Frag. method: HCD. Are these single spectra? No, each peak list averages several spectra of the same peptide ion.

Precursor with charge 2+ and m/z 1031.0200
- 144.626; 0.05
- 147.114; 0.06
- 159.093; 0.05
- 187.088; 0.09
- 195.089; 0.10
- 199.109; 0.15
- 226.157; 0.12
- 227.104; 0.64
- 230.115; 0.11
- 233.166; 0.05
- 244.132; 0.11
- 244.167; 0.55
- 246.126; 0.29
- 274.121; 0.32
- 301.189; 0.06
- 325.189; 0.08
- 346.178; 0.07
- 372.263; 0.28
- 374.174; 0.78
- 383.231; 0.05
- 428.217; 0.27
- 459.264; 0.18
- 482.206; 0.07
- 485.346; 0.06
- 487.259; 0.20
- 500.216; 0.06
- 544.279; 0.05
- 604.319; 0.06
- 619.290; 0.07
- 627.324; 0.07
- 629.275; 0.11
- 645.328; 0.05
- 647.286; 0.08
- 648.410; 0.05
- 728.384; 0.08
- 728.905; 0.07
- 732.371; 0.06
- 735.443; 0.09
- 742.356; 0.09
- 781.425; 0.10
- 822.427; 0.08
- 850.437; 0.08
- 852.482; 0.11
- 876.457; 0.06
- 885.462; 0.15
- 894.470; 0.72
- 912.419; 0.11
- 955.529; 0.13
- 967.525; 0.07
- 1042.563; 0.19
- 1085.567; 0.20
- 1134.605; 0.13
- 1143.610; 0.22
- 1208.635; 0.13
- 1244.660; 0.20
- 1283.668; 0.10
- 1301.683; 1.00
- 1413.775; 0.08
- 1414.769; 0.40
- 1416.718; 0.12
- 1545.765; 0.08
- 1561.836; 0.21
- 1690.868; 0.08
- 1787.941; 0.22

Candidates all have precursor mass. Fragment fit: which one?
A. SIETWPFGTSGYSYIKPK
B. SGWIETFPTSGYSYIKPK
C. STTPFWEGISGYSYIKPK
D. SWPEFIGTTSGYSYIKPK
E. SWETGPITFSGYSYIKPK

D (SWPEFIGTTSGYSYIKPK).

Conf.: almost certain, 99%
Marked peaks: 147.114: y1+ | 159.093: immonium W | 199.109: internal-PE-CO | 226.157: y2-H2O+ | 227.104: internal-PE | 244.167: y2+ | 246.126: a2+ | 274.121: b2+ | 372.263: y3+ | 374.174: internal-PEF | 482.206: b4-H2O+ | 485.346: y4+ | 487.259: internal-PEFI | 500.216: b4+ | 544.279: internal-PEFIG | 619.290: a5+ | 629.275: b5-H2O+ | 645.328: internal-PEFIGT | 647.286: b5+ | 648.410: y5+ | 735.443: y6+ | 742.356: b6-H2O+ | 781.425: y14++ | 885.462: y16-H2O++ | 894.470: y16++ | 955.529: y8+ | 1042.563: y9+ | 1143.610: y10+ | 1244.660: y11+ | 1283.668: y12-H2O+ | 1301.683: y12+ | 1414.769: y13+ | 1561.836: y14+ | 1690.868: y15+ | 1787.941: y16+